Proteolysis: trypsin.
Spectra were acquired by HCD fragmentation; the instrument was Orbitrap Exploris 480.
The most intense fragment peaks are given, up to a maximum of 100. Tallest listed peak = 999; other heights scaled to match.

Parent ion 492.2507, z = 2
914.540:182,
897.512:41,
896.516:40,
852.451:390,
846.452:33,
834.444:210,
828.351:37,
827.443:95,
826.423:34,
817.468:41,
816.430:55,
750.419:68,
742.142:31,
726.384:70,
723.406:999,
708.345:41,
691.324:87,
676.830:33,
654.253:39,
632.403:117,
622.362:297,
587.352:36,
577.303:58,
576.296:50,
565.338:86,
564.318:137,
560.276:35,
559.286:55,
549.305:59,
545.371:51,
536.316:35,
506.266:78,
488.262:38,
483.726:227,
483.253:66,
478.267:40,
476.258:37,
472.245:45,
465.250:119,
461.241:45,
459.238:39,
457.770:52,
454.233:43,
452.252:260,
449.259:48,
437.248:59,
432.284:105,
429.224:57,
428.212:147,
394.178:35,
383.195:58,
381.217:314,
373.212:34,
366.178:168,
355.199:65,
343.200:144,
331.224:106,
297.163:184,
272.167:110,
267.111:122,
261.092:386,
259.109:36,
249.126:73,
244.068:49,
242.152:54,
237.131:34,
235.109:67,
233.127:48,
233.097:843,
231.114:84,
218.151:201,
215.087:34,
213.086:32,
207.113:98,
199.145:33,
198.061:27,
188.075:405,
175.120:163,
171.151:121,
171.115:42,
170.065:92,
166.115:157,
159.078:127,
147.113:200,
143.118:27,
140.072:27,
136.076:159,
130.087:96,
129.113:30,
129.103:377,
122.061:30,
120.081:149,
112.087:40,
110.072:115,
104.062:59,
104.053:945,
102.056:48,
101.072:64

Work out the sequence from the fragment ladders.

Precursor record: m/z 492.2507 | charge 2+ | neutral mass 982.487 Da.

Starting from water plus a proton (19.018), the y series reads from the C-terminus:
y1 147.113: +128.095 = K
y2 218.151: +71.038 = A
y3 381.217: +163.066 = Y
y4 452.252: +71.035 = A
y5 565.338: +113.086 = L/I
y6 622.362: +57.024 = G
y7 723.406: +101.044 = T
y8 852.451: +129.045 = E
Last y ion to whole peptide (MH+): 131.04 = M

With a calculated mass of 982.479 Da, METGLAYAK is the matched peptide. Note that the steps do not separate L from I.

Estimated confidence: almost certain
Peak labels:
* 147.113 = y1
* 218.151 = y2
* 381.217 = y3
* 452.252 = y4
* 565.338 = y5
* 622.362 = y6
* 723.406 = y7
* 852.451 = y8
* 261.092 = b2
* 129.103 = y1-H2O
* 130.087 = y1-NH3
* 834.444 = y8-H2O
* 233.097 = a2
* 143.118 = internal-GL-CO
* 159.078 = internal-TG
* 171.115 = internal-GL
* 207.113 = internal-AY-CO
* 235.109 = internal-AY
* 242.152 = internal-GLA
* 343.200 = internal-TGLA
* 102.056 = immonium E
* 104.053 = immonium M
* 136.076 = immonium Y